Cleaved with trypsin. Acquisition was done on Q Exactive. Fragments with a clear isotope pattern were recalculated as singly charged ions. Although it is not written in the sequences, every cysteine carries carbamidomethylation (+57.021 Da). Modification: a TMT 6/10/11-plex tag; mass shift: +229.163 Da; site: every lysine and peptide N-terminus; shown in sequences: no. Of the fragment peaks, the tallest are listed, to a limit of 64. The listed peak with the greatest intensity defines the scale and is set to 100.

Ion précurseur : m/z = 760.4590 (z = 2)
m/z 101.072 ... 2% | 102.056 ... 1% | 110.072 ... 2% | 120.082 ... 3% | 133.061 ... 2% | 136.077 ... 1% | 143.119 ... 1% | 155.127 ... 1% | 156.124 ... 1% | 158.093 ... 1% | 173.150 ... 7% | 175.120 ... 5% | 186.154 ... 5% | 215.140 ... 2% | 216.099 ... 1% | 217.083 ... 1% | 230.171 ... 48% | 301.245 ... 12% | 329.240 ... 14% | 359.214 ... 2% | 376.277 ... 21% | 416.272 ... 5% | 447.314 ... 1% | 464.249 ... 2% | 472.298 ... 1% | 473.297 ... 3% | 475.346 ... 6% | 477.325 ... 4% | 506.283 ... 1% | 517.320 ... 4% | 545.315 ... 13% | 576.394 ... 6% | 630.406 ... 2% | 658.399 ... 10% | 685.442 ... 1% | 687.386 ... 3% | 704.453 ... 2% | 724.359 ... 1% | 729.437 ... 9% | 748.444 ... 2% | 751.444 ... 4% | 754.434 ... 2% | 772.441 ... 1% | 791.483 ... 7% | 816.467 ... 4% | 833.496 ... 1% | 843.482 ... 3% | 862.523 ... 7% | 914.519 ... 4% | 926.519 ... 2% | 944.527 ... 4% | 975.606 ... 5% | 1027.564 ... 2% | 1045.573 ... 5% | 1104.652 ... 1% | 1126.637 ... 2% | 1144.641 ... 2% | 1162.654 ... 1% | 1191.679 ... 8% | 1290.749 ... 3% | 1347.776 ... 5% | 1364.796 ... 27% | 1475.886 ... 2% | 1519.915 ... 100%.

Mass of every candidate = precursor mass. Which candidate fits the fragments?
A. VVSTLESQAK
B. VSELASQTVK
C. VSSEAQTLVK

B, sequence VSELASQTVK. Matched ions (b and y): 5 for A, 18 for B and 8 for C.

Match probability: 99%
Matched peaks: 101.072 Q immonium | 102.056 E immonium | 230.171 cleaved tag | 301.245 a1 | 329.240 b1 | 376.277 y1 | 416.272 b2 | 475.346 y2 | 517.320 a3 | 545.315 b3 | 576.394 y3 | 630.406 a4 | 658.399 b4 | 704.453 y4 | 729.437 b5 | 791.483 y5 | 816.467 b6 | 862.523 y6 | 926.519 b7-18 | 944.527 b7 | 975.606 y7 | 1027.564 b8-18 | 1045.573 b8 | 1104.652 y8 | 1126.637 b9-18 | 1144.641 b9 | 1191.679 y9 | 1519.915 precursor